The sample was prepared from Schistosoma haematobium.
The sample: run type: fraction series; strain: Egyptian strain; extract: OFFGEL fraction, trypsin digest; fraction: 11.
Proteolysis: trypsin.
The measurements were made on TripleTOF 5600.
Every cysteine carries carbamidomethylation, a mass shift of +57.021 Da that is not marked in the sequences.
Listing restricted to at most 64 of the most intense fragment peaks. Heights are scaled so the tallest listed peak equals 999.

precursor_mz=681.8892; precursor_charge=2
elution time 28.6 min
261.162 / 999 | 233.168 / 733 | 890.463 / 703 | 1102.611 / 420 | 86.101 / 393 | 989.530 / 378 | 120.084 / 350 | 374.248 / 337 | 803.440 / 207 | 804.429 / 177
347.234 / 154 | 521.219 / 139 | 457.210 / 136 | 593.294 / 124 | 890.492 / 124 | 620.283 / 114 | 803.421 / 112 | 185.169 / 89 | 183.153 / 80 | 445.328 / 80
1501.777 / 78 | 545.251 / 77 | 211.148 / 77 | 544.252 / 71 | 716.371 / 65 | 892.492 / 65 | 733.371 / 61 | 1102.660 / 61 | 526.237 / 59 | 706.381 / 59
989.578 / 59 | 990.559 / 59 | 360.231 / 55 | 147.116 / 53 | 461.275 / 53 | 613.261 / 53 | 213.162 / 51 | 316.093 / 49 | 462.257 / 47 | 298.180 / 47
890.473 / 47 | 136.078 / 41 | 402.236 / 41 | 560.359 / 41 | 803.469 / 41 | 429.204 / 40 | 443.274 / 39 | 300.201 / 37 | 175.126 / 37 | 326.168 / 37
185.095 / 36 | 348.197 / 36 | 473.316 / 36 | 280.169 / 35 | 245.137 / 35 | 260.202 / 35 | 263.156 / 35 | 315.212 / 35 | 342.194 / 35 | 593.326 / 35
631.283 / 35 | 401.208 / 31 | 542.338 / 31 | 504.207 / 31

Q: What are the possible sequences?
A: LFLVSPIMDSIK
Certainty: 99%

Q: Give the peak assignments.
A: 213.16 int. LV | 233.17 a2 | 260.20 y2 | 261.16 b2 | 280.17 int. SPI-H2O | 298.18 int. SPI | 347.23 y3 | 360.23 int. FLV | 374.25 b3 | 462.26 y4 | 473.32 b4 | 542.34 b5-H2O | 593.29 y5 | 706.38 y6 | 803.44 y7 | 890.46 y8 | 989.53 y9 | 1102.61 y10

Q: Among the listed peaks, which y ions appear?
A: y2, y3, y4, y5, y6, y7, y8, y9 and y10.

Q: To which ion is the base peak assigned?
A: Peak at m/z 261.162, assigned b2: the first 2 residues (LF), charge 1+.

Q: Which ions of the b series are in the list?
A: b2, b3 and b4.

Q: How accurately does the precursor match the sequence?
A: m/z (calc) = 681.8887; error = +0.7 ppm.